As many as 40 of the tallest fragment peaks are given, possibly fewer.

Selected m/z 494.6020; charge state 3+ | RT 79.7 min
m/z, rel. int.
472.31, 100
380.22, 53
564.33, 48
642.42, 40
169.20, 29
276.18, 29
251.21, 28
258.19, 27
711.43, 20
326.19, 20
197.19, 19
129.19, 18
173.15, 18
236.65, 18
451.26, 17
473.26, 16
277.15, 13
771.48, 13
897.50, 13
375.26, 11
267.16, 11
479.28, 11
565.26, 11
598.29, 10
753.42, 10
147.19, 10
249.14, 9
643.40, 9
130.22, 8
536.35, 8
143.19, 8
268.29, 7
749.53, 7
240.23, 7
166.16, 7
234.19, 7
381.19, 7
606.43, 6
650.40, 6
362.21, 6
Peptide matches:
1) IHEIAFEGLPVEK - 99%
Modifications: none; Matched intensity: 70%
Fragment ions:
147.19 y1
276.18 y2
375.26 y3
472.31 y4
236.65 y4(2+)
642.42 y6
771.48 y7
251.21 b2
380.22 b3
564.33 b5
711.43 b6
897.50 b8
129.19 y1-H2O
258.19 y2-H2O
753.42 y7-H2O
234.19 b2-NH3
362.21 b3-H2O
536.35 a5
381.19 b3 13C
473.26 y4 13C
565.26 b5 13C
643.40 y6 13C

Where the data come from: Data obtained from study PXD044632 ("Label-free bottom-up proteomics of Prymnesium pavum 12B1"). Species of origin: Prymnesium parvum. Protein cleavage by trypsin. The mass spectrometer used was Orbitrap Fusion, with HCD as the fragmentation method. Expect fragment mass errors of up to 0.5 m/z.